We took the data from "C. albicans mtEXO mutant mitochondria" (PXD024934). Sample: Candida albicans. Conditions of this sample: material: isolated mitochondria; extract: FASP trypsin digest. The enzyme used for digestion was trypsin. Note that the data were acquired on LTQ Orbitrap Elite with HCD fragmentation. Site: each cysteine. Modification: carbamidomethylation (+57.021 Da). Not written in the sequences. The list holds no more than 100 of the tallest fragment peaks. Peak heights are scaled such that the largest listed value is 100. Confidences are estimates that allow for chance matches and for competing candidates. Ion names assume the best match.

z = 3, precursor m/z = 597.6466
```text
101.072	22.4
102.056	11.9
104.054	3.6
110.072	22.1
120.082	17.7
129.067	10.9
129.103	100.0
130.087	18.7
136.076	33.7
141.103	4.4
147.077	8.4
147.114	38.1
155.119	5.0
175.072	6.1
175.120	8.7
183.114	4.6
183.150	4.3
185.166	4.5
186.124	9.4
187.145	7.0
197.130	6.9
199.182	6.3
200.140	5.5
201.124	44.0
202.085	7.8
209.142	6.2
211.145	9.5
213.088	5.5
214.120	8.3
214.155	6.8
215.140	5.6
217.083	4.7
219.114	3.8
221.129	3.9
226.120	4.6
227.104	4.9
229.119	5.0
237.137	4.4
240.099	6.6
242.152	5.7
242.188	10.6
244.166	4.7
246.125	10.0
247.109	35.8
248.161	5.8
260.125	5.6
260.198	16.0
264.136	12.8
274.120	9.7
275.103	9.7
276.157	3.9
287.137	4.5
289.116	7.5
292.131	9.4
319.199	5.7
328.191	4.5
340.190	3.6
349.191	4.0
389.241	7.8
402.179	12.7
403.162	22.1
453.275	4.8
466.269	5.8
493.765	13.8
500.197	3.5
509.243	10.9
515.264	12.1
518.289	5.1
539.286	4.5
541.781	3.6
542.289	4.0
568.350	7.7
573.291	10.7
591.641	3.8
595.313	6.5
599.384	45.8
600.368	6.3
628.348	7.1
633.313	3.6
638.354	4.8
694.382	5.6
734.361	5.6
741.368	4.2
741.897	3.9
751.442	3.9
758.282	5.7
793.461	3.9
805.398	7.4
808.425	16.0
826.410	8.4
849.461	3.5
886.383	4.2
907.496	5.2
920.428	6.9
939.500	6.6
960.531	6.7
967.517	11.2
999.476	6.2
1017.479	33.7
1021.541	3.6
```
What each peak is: 147.114: y1, 260.198: y2, 389.241: y3, 518.289: y4, 633.313: y5, 734.361: y6, 805.398: y7, 920.428: y8, 1017.479: y9, 509.243: y9++, 573.291: y10++, 292.131: b2, 129.103: y1-H2O, 130.087: y1-NH3, 242.188: y2-H2O, 999.476: y9-H2O, 741.897: y13-NH3++, 274.120: b2-H2O, 275.103: b2-NH3, 402.179: b3-H2O, 403.162: b3-NH3, 515.264: b4-H2O, 628.348: b5-H2O, 101.072: a1, 264.136: a2, 591.641: precursor-H2O+++, 102.056: imm E, 136.076: imm Y
Call: QYQIIKPDATDEEIK
Certainty: confident, 99%
Mass error: +4.6 ppm
Bond coverage: 11 of 14
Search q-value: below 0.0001
Protein: Protein transport protein SSO2 (SSO2, Q59YF0)
Position in protein: 154-168
Protein's organism: Candida albicans
Residues the ladder does not order: Q1-Y2, Q3-I5